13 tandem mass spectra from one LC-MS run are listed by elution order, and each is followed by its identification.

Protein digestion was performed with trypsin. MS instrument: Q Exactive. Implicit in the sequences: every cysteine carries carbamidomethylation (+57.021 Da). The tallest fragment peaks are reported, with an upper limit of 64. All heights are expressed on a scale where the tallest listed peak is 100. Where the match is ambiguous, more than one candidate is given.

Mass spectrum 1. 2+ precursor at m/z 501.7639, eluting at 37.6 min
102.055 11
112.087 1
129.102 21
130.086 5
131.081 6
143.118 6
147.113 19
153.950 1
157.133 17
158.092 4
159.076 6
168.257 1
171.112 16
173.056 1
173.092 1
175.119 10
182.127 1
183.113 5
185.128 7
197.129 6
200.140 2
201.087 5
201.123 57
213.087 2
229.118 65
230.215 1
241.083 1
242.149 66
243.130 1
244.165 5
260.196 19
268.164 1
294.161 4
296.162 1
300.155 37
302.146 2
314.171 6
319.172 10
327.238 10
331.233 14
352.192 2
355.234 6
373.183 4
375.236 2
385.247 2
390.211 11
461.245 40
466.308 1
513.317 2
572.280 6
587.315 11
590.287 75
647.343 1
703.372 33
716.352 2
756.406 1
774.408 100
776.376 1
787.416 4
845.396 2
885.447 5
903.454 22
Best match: VEAIEAAGSR
Confidence in the match: 99%
Could also be: -
Bonds covered: 8 of 9
Fragment assignments:
- 774.41: y8
- 590.29: y6
- 229.12: b2
- 201.12: a2
- 461.25: y5
- 300.16: b3
- 703.37: y7
- 903.45: y9
- 157.13: AI-CO internal
- 390.21: y4
- 102.06: E immonium
- 175.12: y1
- 319.17: y3
- 185.13: AI internal
- 572.28: y6-H2O
- 314.17: EAI internal
- 885.45: y9-H2O
- 201.09: EA internal
- 158.09: y1-NH3
- 373.18: y4-NH3
- 302.15: y3-NH3
- 352.19: y7²⁺
- 296.16: EAI-H2O internal
- 756.41: y8-H2O
- 112.09: R-NH3 immonium
- 173.09: EA-CO internal

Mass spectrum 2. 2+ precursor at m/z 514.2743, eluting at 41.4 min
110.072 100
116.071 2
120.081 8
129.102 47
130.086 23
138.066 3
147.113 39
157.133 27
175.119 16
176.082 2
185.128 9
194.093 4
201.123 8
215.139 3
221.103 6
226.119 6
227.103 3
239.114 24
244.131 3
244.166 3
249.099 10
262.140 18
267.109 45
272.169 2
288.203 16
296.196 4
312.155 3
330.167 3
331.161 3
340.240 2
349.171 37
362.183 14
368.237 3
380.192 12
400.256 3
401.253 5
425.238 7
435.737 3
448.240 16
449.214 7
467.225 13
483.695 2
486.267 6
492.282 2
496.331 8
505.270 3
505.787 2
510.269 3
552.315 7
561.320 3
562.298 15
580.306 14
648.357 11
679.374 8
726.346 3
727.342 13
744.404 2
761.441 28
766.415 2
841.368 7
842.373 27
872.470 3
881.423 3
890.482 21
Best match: HELSIVSDK
Confidence in the match: 99%
Could also be: -
Bonds covered: 8 of 8
Fragment assignments:
- 110.07: H immonium
- 129.10: y1-H2O
- 267.11: b2
- 147.11: y1
- 349.17: y3
- 761.44: y7
- 239.11: a2
- 130.09: y1-NH3
- 890.48: y8
- 262.14: y2
- 448.24: y4
- 562.30: b5-H2O
- 580.31: b5
- 362.18: b3-H2O
- 467.23: b4
- 380.19: b3
- 648.36: y6
- 249.10: b2-H2O
- 679.37: b6
- 201.12: LS internal
- 552.32: a5
- 449.21: b4-H2O
- 331.16: y3-H2O
- 505.27: precursor-H2O²⁺
- 561.32: y5
- 244.13: y2-H2O
- 872.47: y8-H2O
- 330.17: ELS internal
- 312.16: ELS-H2O internal
- 766.42: b7

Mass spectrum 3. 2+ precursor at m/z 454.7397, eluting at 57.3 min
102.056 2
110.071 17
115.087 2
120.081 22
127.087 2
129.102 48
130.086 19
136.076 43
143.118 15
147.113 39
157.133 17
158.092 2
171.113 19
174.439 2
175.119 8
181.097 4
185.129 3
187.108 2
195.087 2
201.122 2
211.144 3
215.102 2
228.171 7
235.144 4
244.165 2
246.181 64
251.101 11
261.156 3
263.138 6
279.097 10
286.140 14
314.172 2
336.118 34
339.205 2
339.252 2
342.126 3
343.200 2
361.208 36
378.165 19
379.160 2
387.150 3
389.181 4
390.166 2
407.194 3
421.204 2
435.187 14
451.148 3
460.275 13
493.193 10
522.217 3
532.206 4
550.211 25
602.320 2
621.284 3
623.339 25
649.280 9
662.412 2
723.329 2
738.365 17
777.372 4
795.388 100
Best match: IGDYVDVK
Confidence in the match: 99%
Could also be: -
Bonds covered: 7 of 7
Fragment assignments:
- 795.39: y7
- 246.18: y2
- 129.10: y1-H2O
- 136.08: Y immonium
- 147.11: y1
- 361.21: y3
- 336.12: GDY internal
- 623.34: y5
- 378.17: DYV internal
- 130.09: y1-NH3
- 171.11: b2
- 738.37: y6
- 143.12: a2
- 286.14: b3
- 435.19: GDYV internal
- 460.28: y4
- 251.10: DY-CO internal
- 279.10: DY internal
- 493.19: DYVD internal
- 228.17: y2-H2O
- 263.14: YV internal
- 235.14: YV-CO internal
- 777.37: y7-H2O
- 187.11: VD-CO internal
- 215.10: VD internal
- 343.20: y3-H2O
- 314.17: VDV internal

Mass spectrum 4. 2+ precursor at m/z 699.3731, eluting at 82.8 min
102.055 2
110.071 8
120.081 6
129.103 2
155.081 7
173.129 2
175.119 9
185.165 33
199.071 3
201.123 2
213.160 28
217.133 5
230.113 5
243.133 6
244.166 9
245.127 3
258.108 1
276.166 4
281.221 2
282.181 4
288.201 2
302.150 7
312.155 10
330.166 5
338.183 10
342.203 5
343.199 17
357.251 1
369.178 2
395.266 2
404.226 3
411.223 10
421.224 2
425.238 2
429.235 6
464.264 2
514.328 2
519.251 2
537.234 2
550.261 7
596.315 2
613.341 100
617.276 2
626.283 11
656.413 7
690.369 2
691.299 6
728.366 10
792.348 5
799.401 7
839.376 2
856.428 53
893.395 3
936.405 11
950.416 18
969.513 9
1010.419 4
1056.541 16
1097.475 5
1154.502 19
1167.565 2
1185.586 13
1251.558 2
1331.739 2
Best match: VLESLGADPNNIR
Confidence in the match: 99%
Could also be: -
Bonds covered: 9 of 12
Fragment assignments:
- 613.34: y5
- 856.43: y8
- 185.17: a2
- 213.16: b2
- 1056.54: y10
- 1185.59: y11
- 728.37: y6
- 312.16: LES-H2O internal
- 411.22: b4-H2O
- 175.12: y1
- 969.51: y9
- 799.40: y7
- 243.13: LE internal
- 429.24: b4
- 330.17: LES internal
- 342.20: b3
- 201.12: SL internal
- 596.32: y5-NH3
- 102.06: E immonium
- 1167.57: y11-H2O
- 288.20: y2
- 690.37: precursor-H2O²⁺
- 173.13: SL-CO internal

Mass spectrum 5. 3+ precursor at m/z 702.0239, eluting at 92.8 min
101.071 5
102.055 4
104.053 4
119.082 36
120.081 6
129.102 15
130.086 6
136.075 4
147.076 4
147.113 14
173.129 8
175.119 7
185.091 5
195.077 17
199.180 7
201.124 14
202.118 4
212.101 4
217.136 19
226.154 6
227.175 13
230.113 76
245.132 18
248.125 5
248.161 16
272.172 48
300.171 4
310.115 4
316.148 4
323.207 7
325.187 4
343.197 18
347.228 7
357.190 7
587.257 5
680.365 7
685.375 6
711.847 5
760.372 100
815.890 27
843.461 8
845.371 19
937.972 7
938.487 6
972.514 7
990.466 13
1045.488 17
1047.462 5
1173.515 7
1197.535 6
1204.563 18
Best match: TQLLEPPKGSSGGGDGFEVTK
Confidence in the match: 90%
Could also be: -
Bonds covered: 9 of 20
Fragment assignments:
- 760.37: y16²⁺
- 230.11: b2
- 815.89: y17-H2O²⁺
- 343.20: b3
- 248.16: y2
- 129.10: y1-H2O
- 147.11: y1
- 201.12: VT internal
- 227.18: LL internal
- 173.13: VT-CO internal
- 937.97: y19²⁺
- 199.18: LL-CO internal
- 680.37: y6
- 323.21: PPK internal
- 347.23: y3
- 1197.54: y13
- 120.08: F immonium
- 226.15: PK internal
- 130.09: y1-NH3
- 711.85: y15²⁺
- 101.07: Q immonium
- 212.10: b2-H2O
- 325.19: b3-H2O
- 202.12: a2
- 102.06: E immonium

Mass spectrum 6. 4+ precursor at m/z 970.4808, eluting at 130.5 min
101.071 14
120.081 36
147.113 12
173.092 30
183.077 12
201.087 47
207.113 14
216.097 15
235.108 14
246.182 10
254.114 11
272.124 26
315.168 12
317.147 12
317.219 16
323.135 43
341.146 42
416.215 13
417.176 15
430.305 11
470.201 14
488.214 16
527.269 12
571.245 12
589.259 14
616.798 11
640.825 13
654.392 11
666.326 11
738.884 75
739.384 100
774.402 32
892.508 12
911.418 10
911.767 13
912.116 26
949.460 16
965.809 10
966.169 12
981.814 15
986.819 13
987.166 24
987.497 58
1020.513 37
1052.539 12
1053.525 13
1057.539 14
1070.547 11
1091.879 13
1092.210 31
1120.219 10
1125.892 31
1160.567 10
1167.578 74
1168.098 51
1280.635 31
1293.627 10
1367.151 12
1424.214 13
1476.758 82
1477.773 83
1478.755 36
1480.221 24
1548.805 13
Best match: EAASFTSQVIIM[+15.9949]NHPGQIGNGYAPVLDCHTSHIAVK
Confidence in the match: 85%
Could also be: something unlisted (15%)
Bonds covered: 14 of 35
Fragment assignments:
- 739.38: y13²⁺ iso1
- 1477.77: y13 iso1
- 1476.76: y13
- 738.88: y13²⁺
- 1167.58: y10
- 201.09: b2
- 341.15: b4-H2O
- 120.08: F immonium
- 774.40: y14²⁺
- 1280.64: y11
- 173.09: a2
- 272.12: b3
- 317.22: y3
- 488.21: b5-H2O
- 216.10: SQ internal
- 101.07: Q immonium
- 235.11: SF internal
- 589.26: b6-H2O
- 207.11: SF-CO internal
- 416.22: TSQV internal
- 986.82: y27³⁺
- 640.83: y11²⁺
- 892.51: y8
- 183.08: b2-H2O
- 147.11: y1
- 315.17: SQV internal
- 317.15: TSQ internal
- 1052.54: y9
- 254.11: b3-H2O
- 430.31: y4
- 654.39: y6
- 246.18: y2

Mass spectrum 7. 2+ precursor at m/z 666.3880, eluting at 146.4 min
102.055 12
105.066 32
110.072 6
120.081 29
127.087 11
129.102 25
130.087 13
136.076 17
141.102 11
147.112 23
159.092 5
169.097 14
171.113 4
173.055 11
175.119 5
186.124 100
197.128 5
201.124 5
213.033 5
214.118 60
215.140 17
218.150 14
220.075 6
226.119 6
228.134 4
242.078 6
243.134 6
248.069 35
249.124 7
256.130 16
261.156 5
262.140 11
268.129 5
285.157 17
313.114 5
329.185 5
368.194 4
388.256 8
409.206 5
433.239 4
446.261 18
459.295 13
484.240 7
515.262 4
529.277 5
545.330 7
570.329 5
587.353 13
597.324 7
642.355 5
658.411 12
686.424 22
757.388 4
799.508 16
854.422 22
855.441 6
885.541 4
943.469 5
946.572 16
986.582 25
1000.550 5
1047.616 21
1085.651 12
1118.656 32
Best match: NVATFLVQAGIAK
Confidence in the match: 99%
Could also be: -
Bonds covered: 10 of 12
Fragment assignments:
- 186.12: a2
- 214.12: b2
- 1118.66: y11
- 120.08: F immonium
- 129.10: y1-H2O
- 147.11: y1
- 686.42: y7
- 1047.62: y10
- 285.16: b3
- 799.51: y8
- 946.57: y9
- 218.15: y2
- 130.09: y1-NH3
- 459.30: y5
- 587.35: y6
- 388.26: y4
- 249.12: TF internal
- 201.12: y2-NH3
- 268.13: b3-NH3
- 570.33: y6-NH3
- 515.26: b5-H2O
- 171.11: VA internal
- 368.19: b4-H2O
- 228.13: VQ internal

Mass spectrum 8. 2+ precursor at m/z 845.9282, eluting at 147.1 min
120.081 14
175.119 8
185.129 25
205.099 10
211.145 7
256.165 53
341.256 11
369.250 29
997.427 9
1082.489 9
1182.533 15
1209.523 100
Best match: LAALLPDMDQETFAR
Confidence in the match: 90%
Could also be: -
Bonds covered: 5 of 14
Fragment assignments:
- 1209.52: y10
- 256.17: b3
- 369.25: b4
- 185.13: b2
- 120.08: F immonium
- 341.26: a4
- 175.12: y1
- 211.15: LP internal

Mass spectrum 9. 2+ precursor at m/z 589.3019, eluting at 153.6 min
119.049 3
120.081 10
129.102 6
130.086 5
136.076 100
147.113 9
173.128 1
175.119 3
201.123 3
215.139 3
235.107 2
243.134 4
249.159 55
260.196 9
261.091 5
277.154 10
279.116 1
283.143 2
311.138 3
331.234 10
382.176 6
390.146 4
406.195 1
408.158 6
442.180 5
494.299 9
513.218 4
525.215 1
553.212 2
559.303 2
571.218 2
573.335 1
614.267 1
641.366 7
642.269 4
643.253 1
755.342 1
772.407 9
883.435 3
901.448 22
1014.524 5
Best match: YIEMFYALK
Confidence in the match: 85%
Could also be: YLEMFYALK (15%)
These differ only by I and L, which have the same mass.
Bonds covered: 8 of 8
Fragment assignments (best match):
- 136.08: Y immonium
- 249.16: a2
- 901.45: y7
- 277.15: b2
- 120.08: F immonium
- 331.23: y3
- 772.41: y6
- 147.11: y1
- 494.30: y4
- 260.20: y2
- 641.37: y5
- 129.10: y1-H2O
- 382.18: FYA internal
- 408.16: EMF internal
- 261.09: EM internal
- 1014.52: y8
- 442.18: MFY internal
- 130.09: y1-NH3
- 513.22: MFYA internal
- 390.15: EMF-H2O internal
- 243.13: IE internal
- 311.14: FY internal
- 215.14: IE-CO internal
- 883.44: y7-H2O
- 571.22: EMFY internal
- 283.14: FY-CO internal
- 235.11: YA internal
- 279.12: MF internal
- 406.20: b3

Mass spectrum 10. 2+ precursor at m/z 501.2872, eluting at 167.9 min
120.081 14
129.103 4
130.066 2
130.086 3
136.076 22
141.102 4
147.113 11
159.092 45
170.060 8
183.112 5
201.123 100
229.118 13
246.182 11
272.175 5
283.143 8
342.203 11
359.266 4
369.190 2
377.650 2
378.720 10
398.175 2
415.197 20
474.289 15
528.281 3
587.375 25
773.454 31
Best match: EVWLDLVK
Confidence in the match: 99%
Could also be: -
Bonds covered: 6 of 7
Fragment assignments:
- 201.12: a2
- 159.09: W immonium
- 773.45: y6
- 587.38: y5
- 415.20: b3
- 474.29: y4
- 229.12: b2
- 246.18: y2
- 342.20: LDL internal
- 147.11: y1
- 378.72: y6-NH3²⁺
- 359.27: y3
- 129.10: y1-H2O
- 528.28: b4
- 130.09: y1-NH3

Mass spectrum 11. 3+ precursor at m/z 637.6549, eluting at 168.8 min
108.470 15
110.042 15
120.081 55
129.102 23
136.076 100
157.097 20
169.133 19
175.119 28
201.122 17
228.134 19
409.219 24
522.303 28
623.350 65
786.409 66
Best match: LNPVTQDEDLYTIFSR
Confidence in the match: 90%
Could also be: -
Bonds covered: 6 of 15
Fragment assignments:
- 136.08: Y immonium
- 786.41: y6
- 623.35: y5
- 120.08: F immonium
- 522.30: y4
- 175.12: y1
- 409.22: y3
- 228.13: b2
- 201.12: VT internal

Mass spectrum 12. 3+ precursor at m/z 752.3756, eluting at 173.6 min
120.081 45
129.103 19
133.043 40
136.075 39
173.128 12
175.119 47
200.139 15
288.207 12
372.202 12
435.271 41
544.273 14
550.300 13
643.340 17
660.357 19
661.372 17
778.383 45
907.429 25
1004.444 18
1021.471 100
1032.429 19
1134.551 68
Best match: QVGYIVTSCLLNENNDFLR
Confidence in the match: 90%
Could also be: -
Bonds covered: 8 of 18
Fragment assignments:
- 1021.47: y8
- 1134.55: y9
- 175.12: y1
- 778.38: y6
- 120.08: F immonium
- 435.27: y3
- 133.04: C(cam) immonium
- 136.08: Y immonium
- 907.43: y7
- 1004.44: y8-NH3
- 643.34: b6-NH3
- 200.14: a2
- 544.27: b5-NH3
- 550.30: y4
- 288.21: y2

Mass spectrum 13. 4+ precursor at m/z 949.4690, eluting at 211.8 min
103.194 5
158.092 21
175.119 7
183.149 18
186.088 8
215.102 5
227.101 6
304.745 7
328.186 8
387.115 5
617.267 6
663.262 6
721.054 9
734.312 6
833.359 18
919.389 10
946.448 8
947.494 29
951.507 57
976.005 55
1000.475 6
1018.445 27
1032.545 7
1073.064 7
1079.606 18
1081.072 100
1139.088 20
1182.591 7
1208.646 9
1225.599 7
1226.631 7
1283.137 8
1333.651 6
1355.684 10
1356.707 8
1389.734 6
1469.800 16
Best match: NAPEGTYDAVIVDSSDPIGPAQELFEKPFFQSVAR
Confidence in the match: 90%
Could also be: -
Bonds covered: 13 of 34
Fragment assignments:
- 1081.07: y19²⁺
- 951.51: y8
- 976.01: y17²⁺
- 947.49: y16²⁺
- 1018.45: b10
- 158.09: a2
- 1079.61: y9
- 919.39: b9
- 1208.65: y10
- 721.05: y19³⁺
- 328.19: IVD internal
- 1283.14: y23²⁺
- 186.09: b2
- 1225.60: y22²⁺
- 175.12: y1
- 1032.55: y18²⁺
- 663.26: PEGTYD internal
- 227.10: PE internal
- 215.10: VD internal